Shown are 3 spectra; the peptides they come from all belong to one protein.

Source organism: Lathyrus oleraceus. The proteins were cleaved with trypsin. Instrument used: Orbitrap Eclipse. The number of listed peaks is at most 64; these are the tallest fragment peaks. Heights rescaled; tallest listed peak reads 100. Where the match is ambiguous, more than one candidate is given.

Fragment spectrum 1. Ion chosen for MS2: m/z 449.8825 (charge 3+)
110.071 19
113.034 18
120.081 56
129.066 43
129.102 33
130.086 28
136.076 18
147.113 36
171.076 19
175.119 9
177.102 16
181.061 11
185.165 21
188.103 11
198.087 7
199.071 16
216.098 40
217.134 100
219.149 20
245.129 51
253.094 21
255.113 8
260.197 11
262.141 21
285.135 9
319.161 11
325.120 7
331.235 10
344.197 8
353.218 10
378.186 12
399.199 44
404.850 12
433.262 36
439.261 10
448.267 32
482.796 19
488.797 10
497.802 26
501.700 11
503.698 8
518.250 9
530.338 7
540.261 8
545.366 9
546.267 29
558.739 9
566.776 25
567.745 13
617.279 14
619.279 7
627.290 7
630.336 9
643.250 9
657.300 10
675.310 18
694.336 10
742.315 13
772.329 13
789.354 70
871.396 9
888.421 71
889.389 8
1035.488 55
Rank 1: TNPFVNEFHDK, 0.99
Labelled peaks:
110.071 19 immonium H
113.034 18 ?
120.081 56 immonium F
129.066 43 ?
129.102 33 y1-H2O
130.086 28 y1-NH3
136.076 18 ?
147.113 36 y1
171.076 19 ?
175.119 9 ?
177.102 16 ?
181.061 11 ?
185.165 21 ?
188.103 11 a2
198.087 7 b2-H2O
199.071 16 b2-NH3
216.098 40 b2
217.134 100 internal-PF-CO
219.149 20 ?
245.129 51 internal-PF
253.094 21 internal-HD
255.113 8 ?
260.197 11 ?
262.141 21 y2
285.135 9 internal-FH
319.161 11 ?
325.120 7 ?
331.235 10 ?
344.197 8 internal-PFV
353.218 10 ?
378.186 12 y9(3+)
399.199 44 y3
404.850 12 ?
433.262 36 ?
439.261 10 ?
448.267 32 ?
482.796 19 ?
488.797 10 ?
497.802 26 ?
501.700 11 ?
503.698 8 ?
518.250 9 y8(2+)
530.338 7 ?
540.261 8 ?
545.366 9 ?
546.267 29 y4
558.739 9 ?
566.776 25 y9(2+)
567.745 13 ?
617.279 14 ?
619.279 7 ?
627.290 7 ?
630.336 9 ?
643.250 9 ?
657.300 10 y5-H2O
675.310 18 y5
694.336 10 ?
742.315 13 ?
772.329 13 y6-NH3
789.354 70 y6
871.396 9 y7-NH3
888.421 71 y7
889.389 8 ?
1035.488 55 y8

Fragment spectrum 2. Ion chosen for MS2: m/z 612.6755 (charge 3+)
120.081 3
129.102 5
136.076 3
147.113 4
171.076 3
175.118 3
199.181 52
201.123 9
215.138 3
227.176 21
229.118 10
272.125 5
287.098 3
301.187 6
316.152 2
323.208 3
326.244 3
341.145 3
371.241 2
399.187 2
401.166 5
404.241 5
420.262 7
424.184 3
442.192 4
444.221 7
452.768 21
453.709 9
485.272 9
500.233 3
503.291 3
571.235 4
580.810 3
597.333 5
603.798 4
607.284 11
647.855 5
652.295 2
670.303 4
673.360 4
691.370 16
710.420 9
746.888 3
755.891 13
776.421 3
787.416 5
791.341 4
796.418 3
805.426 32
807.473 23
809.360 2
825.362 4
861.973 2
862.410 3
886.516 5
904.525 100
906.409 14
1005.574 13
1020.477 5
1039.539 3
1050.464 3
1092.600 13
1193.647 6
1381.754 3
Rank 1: LIVESTTSTPPPKPSPGK, 0.99
Labelled peaks:
120.081 3 ?
129.102 5 y1-H2O
136.076 3 ?
147.113 4 y1
171.076 3 ?
175.118 3 ?
199.181 52 a2
201.123 9 internal-VE-CO
215.138 3 ?
227.176 21 b2
229.118 10 internal-VE
272.125 5 ?
287.098 3 ?
301.187 6 y3
316.152 2 internal-VES
323.208 3 internal-PPK
326.244 3 b3
341.145 3 ?
371.241 2 ?
399.187 2 ?
401.166 5 ?
404.241 5 y8(2+)
420.262 7 internal-PPPK
424.184 3 ?
442.192 4 ?
444.221 7 ?
452.768 21 y9(2+)
453.709 9 ?
485.272 9 y5
500.233 3 ?
503.291 3 y10(2+)
571.235 4 ?
580.810 3 ?
597.333 5 y12(2+)
603.798 4 ?
607.284 11 ?
647.855 5 y13(2+)
652.295 2 ?
670.303 4 ?
673.360 4 ?
691.370 16 y14(2+)
710.420 9 y7
746.888 3 y15-H2O(2+)
755.891 13 y15(2+)
776.421 3 ?
787.416 5 ?
791.341 4 ?
796.418 3 y16-H2O(2+)
805.426 32 y16(2+)
807.473 23 y8
809.360 2 ?
825.362 4 ?
861.973 2 y17(2+)
862.410 3 ?
886.516 5 y9-H2O
904.525 100 y9
906.409 14 ?
1005.574 13 y10
1020.477 5 ?
1039.539 3 ?
1050.464 3 ?
1092.600 13 y11
1193.647 6 y12
1381.754 3 ?

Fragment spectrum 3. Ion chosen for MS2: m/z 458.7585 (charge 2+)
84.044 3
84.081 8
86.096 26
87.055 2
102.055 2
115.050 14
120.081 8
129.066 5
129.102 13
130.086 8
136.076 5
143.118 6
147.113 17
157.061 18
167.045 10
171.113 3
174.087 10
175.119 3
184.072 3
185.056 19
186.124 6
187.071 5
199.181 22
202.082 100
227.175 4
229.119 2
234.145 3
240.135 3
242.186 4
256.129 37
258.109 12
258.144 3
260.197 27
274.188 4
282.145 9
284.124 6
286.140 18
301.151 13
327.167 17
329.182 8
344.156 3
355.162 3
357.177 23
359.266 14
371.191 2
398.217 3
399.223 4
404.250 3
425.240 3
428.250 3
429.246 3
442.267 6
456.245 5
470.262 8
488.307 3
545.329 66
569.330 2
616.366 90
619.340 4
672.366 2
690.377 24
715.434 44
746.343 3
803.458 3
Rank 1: SNVAGEVLK, 0.99
Labelled peaks:
84.044 3 immonium E-H2O
84.081 8 immonium K-NH3
86.096 26 immonium L/I
87.055 2 immonium N
102.055 2 immonium E
115.050 14 ?
120.081 8 ?
129.066 5 internal-AG
129.102 13 y1-H2O
130.086 8 y1-NH3
136.076 5 ?
143.118 6 internal-VA-CO
147.113 17 y1
157.061 18 ?
167.045 10 ?
171.113 3 internal-VA
174.087 10 a2
175.119 3 ?
184.072 3 b2-H2O
185.056 19 b2-NH3
186.124 6 ?
187.071 5 internal-GE
199.181 22 ?
202.082 100 b2
227.175 4 ?
229.119 2 internal-EV
234.145 3 ?
240.135 3 ?
242.186 4 y2-H2O
256.129 37 ?
258.109 12 internal-AGE
258.144 3 ?
260.197 27 y2
274.188 4 ?
282.145 9 ?
284.124 6 b3-NH3
286.140 18 internal-GEV
301.151 13 b3
327.167 17 ?
329.182 8 ?
344.156 3 ?
355.162 3 b4-NH3
357.177 23 internal-VAGE
359.266 14 y3
371.191 2 ?
398.217 3 ?
399.223 4 internal-GEVL
404.250 3 ?
425.240 3 ?
428.250 3 ?
429.246 3 ?
442.267 6 ?
456.245 5 ?
470.262 8 ?
488.307 3 y4
545.329 66 y5
569.330 2 ?
616.366 90 y6
619.340 4 ?
672.366 2 ?
690.377 24 ?
715.434 44 y7
746.343 3 ?
803.458 3 ?

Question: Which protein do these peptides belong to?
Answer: Lipoyl-binding domain-containing protein (KIW84_021018, A0A9D5B838, Pisum sativum).

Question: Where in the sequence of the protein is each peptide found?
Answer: LIVESTTSTPPPKPSPGK (175-192), TNPFVNEFHDK (193-203), SNVAGEVLK (270-278).

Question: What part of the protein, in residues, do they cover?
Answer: 12% of the protein: 38 of 304 residues.